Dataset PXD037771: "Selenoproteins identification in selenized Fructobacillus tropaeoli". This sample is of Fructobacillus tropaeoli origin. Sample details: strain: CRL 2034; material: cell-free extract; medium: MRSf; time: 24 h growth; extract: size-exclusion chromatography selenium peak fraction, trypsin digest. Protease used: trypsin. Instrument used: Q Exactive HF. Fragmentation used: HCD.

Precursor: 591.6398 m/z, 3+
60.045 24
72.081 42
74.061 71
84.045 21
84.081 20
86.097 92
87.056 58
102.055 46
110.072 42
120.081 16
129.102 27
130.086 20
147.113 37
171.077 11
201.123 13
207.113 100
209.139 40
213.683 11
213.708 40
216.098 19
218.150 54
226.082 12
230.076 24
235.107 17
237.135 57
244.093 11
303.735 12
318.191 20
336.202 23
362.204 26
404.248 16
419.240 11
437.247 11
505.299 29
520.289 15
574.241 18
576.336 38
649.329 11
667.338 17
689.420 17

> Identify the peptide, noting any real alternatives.
HVVTTENTSDLATSVAK
Confidence in the match: confident
Also possible: none in contention

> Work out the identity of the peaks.
147.113 (y1 +K), 74.061 (y1(2+)), 218.150 (y2 +A), 404.248 (y4 +SV), 505.299 (y5 +T), 576.336 (y6 +A), 689.420 (y7 +L), 237.135 (b2 +HV), 336.202 (b3 +V), 437.247 (b4 +T), 667.338 (b6 +TE), 129.102 (y1-H2O), 130.086 (y1-NH3), 201.123 (y2-NH3), 318.191 (b3-H2O), 419.240 (b4-H2O), 520.289 (b5-H2O), 649.329 (b6-H2O), 209.139 (a2), 216.098 (int. NT), 226.082 (int. EN-H2O), 244.093 (int. EN), 60.045 (immonium S), 72.081 (immonium V), 84.045 (immonium E-H2O), 84.081 (immonium K-NH3), 86.097 (immonium L/I), 87.056 (immonium N), 102.055 (immonium E), 110.072 (immonium H)